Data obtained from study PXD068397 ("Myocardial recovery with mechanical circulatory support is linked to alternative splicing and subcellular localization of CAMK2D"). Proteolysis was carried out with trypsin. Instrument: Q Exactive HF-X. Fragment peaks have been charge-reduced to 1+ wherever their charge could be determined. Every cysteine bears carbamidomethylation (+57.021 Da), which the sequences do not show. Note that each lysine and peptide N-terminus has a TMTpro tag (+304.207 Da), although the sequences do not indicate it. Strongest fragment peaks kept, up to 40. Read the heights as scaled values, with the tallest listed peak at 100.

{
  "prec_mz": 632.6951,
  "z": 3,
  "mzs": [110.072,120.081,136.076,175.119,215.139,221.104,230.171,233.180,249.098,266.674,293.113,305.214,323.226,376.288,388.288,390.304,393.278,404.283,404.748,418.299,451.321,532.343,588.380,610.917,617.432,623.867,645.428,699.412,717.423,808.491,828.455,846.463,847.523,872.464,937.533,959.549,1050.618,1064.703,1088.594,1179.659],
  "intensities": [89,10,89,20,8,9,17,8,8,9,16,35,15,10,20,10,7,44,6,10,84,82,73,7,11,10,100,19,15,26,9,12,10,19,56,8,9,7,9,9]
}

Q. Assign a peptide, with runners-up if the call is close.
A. VQIYELEEHK (very strong)

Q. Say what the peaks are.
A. 645.428: b3+, 110.072: immonium H, 136.076: immonium Y, 451.321: y1+, 532.343: b2+, 588.380: y2+, 937.533: b5+, 404.283: b1+, 305.214: cleaved tag, 808.491: b4+, 699.412: y3-H2O+, 293.113: int. YE, 717.423: y3+, 846.463: y4+, 617.432: a3+, 376.288: a1+, 1050.618: b6+, 1088.594: y6+, 828.455: y4-H2O+, 1179.659: b7+, 959.549: y5+

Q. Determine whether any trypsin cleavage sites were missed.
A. No, none.